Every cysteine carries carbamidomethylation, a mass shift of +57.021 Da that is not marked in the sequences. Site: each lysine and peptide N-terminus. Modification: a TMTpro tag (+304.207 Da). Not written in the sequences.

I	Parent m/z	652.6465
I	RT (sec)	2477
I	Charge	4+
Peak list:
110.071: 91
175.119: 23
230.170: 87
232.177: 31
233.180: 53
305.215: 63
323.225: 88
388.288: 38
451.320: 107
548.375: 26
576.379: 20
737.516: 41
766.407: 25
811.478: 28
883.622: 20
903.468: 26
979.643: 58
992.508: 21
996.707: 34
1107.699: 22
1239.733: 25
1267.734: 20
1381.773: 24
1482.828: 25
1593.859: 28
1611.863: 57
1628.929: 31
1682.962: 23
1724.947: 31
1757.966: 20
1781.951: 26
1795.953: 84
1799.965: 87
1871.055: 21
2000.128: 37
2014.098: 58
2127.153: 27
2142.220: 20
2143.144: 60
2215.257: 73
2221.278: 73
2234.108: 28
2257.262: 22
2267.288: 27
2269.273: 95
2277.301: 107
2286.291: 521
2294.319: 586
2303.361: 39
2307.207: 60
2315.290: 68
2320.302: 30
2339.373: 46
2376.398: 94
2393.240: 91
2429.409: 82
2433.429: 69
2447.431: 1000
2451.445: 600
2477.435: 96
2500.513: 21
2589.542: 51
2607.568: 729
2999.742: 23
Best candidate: KLEQCNTELKK
Match confidence: 0.90
Other candidates: none in contention
Theoretical neutral mass: 2606.5572 Da
Precursor mass error: -0.1 ppm
Share of listed intensity explained: 22%
Backbone bonds with an ion: 10 of 10
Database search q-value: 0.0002
Protein match: Structural maintenance of chromosomes protein 3 (Smc3, P97690)
Precursor neutral mass: 2606.557 Da
Residues whose order the peaks leave open: none
Annotated peaks: 305.215 [tag ion] | 451.320 [y1] | 737.516 [b1] | 883.622 [y2] | 979.643 [b3] | 996.707 [y3] | 1107.699 [b4] | 1239.733 [a5] | 1267.734 [b5] | 1381.773 [b6] | 1482.828 [b7] | 1593.859 [b8-H2O] | 1611.863 [b8] | 1628.929 [y8] | 1724.947 [b9] | 1757.966 [y9] | 1871.055 [y10] | 2607.568 [prec]

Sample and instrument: The material is from Rattus norvegicus. Sample conditions: material: hippocampus; time: aged (70 weeks old at start); tmt mix: ethanol gavage and water gavage rats; fraction: 12. Proteins were subjected to digestion with trypsin. Acquisition instrument: Q Exactive HF.